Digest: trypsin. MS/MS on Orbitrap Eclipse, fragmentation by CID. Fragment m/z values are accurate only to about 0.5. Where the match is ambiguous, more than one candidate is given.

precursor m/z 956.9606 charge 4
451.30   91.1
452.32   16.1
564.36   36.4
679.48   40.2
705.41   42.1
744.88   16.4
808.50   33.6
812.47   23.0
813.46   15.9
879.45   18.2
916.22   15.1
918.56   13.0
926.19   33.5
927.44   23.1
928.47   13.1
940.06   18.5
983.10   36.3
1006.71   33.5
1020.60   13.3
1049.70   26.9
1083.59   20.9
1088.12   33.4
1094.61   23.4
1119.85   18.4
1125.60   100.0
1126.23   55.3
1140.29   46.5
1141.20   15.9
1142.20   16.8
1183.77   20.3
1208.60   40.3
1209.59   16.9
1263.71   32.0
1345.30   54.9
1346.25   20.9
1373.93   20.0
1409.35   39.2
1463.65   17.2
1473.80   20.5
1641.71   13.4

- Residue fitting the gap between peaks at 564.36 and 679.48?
  Here the gap is 115.12, a match for aspartate (D) with its residue mass of 115.03.

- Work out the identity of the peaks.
  451.30 is y1 | 564.36 is y2 | 679.48 is y3 | 808.50 is y4 | 879.45 is y5 | 918.56 is y13^2 | 1094.61 is b7 | 1140.29 is b17^2 | 1183.77 is b18^2 | 1263.71 is b19^2 | 1345.30 is b20^2 | 1373.93 is b21^2 | 1409.35 is b22^2 | 1473.80 is b23^2 | 705.41 is a4 | 452.32 is y1 M+1

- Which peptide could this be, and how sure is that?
  1) (tmtpro)-VEVTVFDPDSLDPDRC(cam)ESC(cam)YGAEAEDIK(tmtpro), firm

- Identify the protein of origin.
  Endoplasmic reticulum-Golgi intermediate compartment protein 3 (ERGIC3, Q9Y282), residues 127 to 154.

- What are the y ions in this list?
  y1, y2, y3, y4, y5 and y13.

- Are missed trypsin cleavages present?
  1 altogether: after R15.